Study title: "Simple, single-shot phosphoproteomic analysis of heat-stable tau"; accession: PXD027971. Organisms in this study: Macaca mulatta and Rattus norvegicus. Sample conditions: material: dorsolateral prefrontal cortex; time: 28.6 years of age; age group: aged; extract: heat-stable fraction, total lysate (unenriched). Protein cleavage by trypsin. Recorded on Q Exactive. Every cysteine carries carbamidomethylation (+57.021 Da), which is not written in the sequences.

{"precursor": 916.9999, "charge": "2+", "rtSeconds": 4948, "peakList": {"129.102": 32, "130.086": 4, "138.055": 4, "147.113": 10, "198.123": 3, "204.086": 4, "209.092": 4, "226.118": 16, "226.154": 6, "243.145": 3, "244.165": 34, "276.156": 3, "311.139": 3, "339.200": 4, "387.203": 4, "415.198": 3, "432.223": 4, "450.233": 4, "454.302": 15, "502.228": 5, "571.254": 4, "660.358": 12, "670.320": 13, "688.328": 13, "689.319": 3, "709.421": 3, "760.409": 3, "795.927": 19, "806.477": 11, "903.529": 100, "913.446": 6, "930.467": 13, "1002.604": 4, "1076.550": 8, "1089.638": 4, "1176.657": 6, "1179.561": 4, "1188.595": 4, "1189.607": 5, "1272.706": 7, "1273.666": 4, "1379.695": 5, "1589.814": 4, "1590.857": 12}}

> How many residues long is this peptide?
18 residues in total.

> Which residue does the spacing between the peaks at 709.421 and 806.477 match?
The observed gap, 97.056, agrees with the residue mass of proline (P), 97.053.

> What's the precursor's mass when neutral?
1831.985 Da, the result of (m/z minus 1.00728) times 2.

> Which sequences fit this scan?
NKPGPYSSVPPPSAPLPK
Estimated confidence: confident

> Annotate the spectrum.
{"y1-H2O": 129.102, "y1-NH3": 130.086, "y1": 147.113, "b2-NH3": 226.118, "y2-H2O": 226.154, "b2": 243.145, "y2": 244.165, "int(PGPY)": 415.198, "int(PPPSA)": 450.233, "y4": 454.302, "int(PGPYS)": 502.228, "y7": 709.421, "y16++": 795.927, "y8": 806.477, "y9": 903.529, "b9-NH3": 913.446, "b9": 930.467, "y10": 1002.604, "y11": 1089.638, "y12": 1176.657, "b14": 1379.695, "b16": 1589.814, "y16": 1590.857}

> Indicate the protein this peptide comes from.
Srp40 C-terminal domain-containing protein (EGK_20009, G7N101, Macaca mulatta), residues 315 to 332 (not unique: other genes encoding it, 1).

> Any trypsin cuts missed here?
Zero.

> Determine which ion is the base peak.
mz=903.529; ion=y9; description=the last 9 residues (PPPSAPLPK), charge 1+